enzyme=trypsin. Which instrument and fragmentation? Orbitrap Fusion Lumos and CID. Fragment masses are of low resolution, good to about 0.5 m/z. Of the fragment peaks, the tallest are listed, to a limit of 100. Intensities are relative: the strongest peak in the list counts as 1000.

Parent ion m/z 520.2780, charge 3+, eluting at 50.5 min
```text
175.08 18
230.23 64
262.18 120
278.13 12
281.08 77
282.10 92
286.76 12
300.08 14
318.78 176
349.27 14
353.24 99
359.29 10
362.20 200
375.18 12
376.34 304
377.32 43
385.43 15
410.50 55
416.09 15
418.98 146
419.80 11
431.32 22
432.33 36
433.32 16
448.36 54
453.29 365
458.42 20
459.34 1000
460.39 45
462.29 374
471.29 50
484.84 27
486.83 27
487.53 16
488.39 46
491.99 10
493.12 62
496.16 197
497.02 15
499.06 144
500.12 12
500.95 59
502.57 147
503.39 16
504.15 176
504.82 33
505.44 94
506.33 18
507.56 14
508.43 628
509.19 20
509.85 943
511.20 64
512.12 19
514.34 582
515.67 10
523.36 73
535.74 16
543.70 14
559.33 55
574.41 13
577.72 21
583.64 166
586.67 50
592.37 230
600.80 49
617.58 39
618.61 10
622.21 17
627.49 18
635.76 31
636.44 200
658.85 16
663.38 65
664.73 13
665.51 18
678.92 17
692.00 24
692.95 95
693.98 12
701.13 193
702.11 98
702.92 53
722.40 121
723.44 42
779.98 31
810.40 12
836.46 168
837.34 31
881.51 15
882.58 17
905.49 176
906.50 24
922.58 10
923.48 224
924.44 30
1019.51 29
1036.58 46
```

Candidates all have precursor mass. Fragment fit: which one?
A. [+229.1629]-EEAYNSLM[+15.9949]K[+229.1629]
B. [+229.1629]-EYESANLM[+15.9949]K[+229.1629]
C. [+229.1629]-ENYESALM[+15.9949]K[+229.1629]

Answer: A ([+229.1629]-EEAYNSLM[+15.9949]K[+229.1629]).

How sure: 0.99
Fragment ions: 509.85 [b(7)-H2O 2+]; 514.34 [prec-H2O 3+]; 462.29 [b(6) 2+]; 453.29 [b(6)-H2O 2+]; 376.34 [y(1)]; 923.48 [b(6)]; 636.44 [y(3)]; 905.49 [b(6)-H2O]; 318.78 [y(3) 2+]; 836.46 [b(5)]; 418.98 [b(5) 2+]; 722.40 [b(4)]; 262.18 [y(2) 2+]; 505.44 [y(2)-H2O]; 523.36 [y(2)]; 500.95 [y(6) 2+]; 559.33 [b(3)]; 600.80 [y(8) 2+]; 1036.58 [b(7)]; 488.39 [b(2)]; 377.32 [y(1) isotope]; 837.34 [b(5) isotope]; 924.44 [b(6) isotope]; 1019.51 [b(7)-NH3]; 906.50 [b(6)-H2O isotope]; 506.33 [y(2)-H2O isotope]